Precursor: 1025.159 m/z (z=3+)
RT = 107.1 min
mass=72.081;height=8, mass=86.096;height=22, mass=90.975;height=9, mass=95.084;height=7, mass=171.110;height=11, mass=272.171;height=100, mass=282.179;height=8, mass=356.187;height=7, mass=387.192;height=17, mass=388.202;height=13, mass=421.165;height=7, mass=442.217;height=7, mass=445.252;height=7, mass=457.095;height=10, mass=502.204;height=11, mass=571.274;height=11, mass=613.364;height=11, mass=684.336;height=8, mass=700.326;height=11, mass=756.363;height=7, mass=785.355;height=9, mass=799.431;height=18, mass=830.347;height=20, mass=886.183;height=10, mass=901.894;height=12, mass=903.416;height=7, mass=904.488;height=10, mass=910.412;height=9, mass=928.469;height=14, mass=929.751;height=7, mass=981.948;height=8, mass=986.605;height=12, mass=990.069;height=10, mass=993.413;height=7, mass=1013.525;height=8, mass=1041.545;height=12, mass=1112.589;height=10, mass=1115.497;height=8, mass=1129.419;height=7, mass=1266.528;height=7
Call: SGIEDDNVYLC(cam)SPQVAAAAALEGEIIDPR
Confidence: highly likely, 90%
Other candidates: none
PTMs: carbamidomethylation on C11
Elemental formula: C131H209N35O48S
Calculated mass: 3072.4710 Da
Explained intensity: 52%
Cleavages seen: 10 of 28
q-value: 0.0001
From protein: Aconitate hydratase (citB, I3R681)
Location: 385-413
Taxon: Haloferax mediterranei
Annotated peaks:
imm V: 72.081
imm L/I: 86.096
y2: 272.171
b4: 387.192
y5: 613.364
y7: 799.431
b8: 830.347
y18++: 904.488
y8: 928.469
b9: 993.413
y9: 1041.545
y10: 1112.589
b11: 1266.528

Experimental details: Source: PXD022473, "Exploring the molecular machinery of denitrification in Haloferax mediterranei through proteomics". The sample is from Haloferax mediterranei ATCC 33500. The study characterises the membrane proteome of the haloarchaeon Haloferax mediterranei grown anaerobically with nitrate (denitrifying conditions). Membranes were solubilised with Triton X-100 into micelles, which were enriched for denitrification enzymes by two anion-exchange chromatography steps, and the crude extract and eluates were analysed by LC-MS/MS. Recorded for this sample: strain: R-4 (ATCC 33500); material: membrane fraction (detergent micelles); genotype: wild type; treatment: anaerobic with 50 mM nitrate (denitrifying); time: 6 days anaerobic incubation; medium: 20% salt water with 0.5% yeast extract; extract: Triton X-100 solubilised membrane proteins; method: reversed-phase peptide LC, positive ESI QTOF, Auto MS/MS. Digestion of the proteins employed trypsin. Fragmentation mode: CID.